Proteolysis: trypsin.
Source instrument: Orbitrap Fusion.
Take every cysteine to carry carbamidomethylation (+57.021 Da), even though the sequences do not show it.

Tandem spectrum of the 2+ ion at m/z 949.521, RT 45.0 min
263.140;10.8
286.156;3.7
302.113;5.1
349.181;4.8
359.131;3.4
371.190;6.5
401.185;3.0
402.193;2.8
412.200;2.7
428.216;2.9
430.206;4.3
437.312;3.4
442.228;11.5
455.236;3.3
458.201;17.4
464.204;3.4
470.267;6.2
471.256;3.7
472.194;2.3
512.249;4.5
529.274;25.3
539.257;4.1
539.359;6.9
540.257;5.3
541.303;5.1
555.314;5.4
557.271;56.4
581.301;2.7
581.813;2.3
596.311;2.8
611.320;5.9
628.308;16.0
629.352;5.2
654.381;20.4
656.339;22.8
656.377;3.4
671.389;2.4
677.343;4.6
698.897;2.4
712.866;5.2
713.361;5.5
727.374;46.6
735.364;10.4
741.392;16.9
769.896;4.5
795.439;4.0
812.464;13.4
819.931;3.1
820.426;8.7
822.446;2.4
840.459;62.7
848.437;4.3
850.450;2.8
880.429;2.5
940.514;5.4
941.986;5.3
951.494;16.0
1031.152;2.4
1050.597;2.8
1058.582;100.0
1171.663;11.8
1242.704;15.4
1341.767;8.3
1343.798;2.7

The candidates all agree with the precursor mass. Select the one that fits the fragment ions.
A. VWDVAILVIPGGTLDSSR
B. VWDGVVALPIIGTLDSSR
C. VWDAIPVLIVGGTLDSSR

It is B, VWDGVVALPIIGTLDSSR. Matches (b and y ions) = 5 for A, 17 for B and 5 for C.

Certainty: firm
Fragment annotation:
y_3	349.18
y_4	464.20
y_7	735.36
y_8	848.44
y_10	1058.58
y_11	1171.66
y_12	1242.70
y_13	1341.77
y_13++	671.39
b_2	286.16
b_3	401.19
b_4	458.20
b_5	557.27
b_6	656.34
b_7	727.37
b_8	840.46
b_10	1050.60
b_5-H2O	539.26
b_8-H2O	822.45
a_4	430.21
a_5	529.27
a_8	812.46
precursor-H2O++	940.51
internal WD	302.11
internal DGVV	371.19
internal LPII	437.31